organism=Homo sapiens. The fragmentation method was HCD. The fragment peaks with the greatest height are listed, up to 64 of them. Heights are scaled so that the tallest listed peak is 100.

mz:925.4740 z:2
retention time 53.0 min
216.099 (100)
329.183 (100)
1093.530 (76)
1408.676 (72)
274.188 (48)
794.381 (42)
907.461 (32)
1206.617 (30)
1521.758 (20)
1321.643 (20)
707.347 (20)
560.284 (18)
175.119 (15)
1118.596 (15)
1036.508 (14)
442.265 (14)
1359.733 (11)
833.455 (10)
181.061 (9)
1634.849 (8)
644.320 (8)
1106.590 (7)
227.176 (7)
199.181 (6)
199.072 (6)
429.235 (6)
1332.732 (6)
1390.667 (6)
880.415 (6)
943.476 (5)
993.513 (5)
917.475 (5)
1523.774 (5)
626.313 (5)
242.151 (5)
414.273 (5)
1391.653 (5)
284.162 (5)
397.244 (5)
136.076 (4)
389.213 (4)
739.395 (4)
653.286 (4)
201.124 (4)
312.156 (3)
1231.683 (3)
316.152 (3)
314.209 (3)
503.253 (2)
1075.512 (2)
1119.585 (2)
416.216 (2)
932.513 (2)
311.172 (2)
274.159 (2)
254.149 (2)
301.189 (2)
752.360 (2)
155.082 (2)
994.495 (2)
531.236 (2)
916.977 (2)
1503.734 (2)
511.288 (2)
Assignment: SQLISDLGELSFGNDVR
Match confidence: near certain, 99%
Modified residues: none
Calculated monoisotopic mass: 1848.9218 Da
Precursor error: +6.3 ppm
Explained intensity: 85%
Bond coverage: 14 of 16
Protein match: Protein FAM43A (FAM43A, Q8N2R8)
Position in protein: 354-370
Neutral mass: 1848.933 Da
Ion assignments:
175.119: y1
199.072: b2-NH3
199.181: internal-LI-CO
201.124: internal-IS
216.099: b2
227.176: internal-LI
242.151: internal-QL
274.188: y2
301.189: a3
311.172: b3-H2O
312.156: b3-NH3
314.209: internal-LIS
316.152: internal-ISD
329.183: b3
389.213: y3
414.273: a4
429.235: internal-LISD
442.265: b4
511.288: b5-H2O
560.284: y5
626.313: b6-H2O
644.320: b6
707.347: y6
739.395: b7-H2O
794.381: y7
907.461: y8
943.476: b9
1036.508: y9
1075.512: y10-H2O
1093.530: y10
1206.617: y11
1321.643: y12
1390.667: y13-H2O
1391.653: y13-NH3
1408.676: y13
1503.734: y14-H2O
1521.758: y14
1634.849: y15